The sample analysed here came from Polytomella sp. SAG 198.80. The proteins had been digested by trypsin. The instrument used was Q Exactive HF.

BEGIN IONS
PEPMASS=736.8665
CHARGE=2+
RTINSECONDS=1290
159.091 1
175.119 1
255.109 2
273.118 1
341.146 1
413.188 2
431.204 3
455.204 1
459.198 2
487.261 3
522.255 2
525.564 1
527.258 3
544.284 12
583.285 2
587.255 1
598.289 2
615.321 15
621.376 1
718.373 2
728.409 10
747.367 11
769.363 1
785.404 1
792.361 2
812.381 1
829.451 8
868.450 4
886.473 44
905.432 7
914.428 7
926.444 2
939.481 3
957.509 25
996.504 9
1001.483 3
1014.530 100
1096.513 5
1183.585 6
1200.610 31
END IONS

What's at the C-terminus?
R (arginine).

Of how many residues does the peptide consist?
It has 17 residues.

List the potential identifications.
1) GGSAWGAGTLAGPTGGR 99%

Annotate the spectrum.
m/z 159.091: W immonium
m/z 175.119: y1
m/z 255.109: b4-H2O
m/z 273.118: b4
m/z 431.204: a5
m/z 459.198: b5
m/z 487.261: y5
m/z 527.258: y6-NH3
m/z 544.284: y6
m/z 587.255: b7
m/z 598.289: y7-NH3
m/z 615.321: y7
m/z 728.409: y8
m/z 829.451: y9
m/z 886.473: y10
m/z 957.509: y11
m/z 1014.530: y12
m/z 1183.585: y13-NH3
m/z 1200.610: y13

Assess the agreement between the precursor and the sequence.
From the calculated m/z, 736.8657, an error of +1.1 ppm follows.

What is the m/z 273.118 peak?
The peak at m/z 273.118 comes from b4, that is, the first 4 residues (GGSA), charge 1+.

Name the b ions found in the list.
b4, b5 and b7.

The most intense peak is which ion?
m/z 1014.530, ion y12, the last 12 residues (GAGTLAGPTGGR), charge 1+.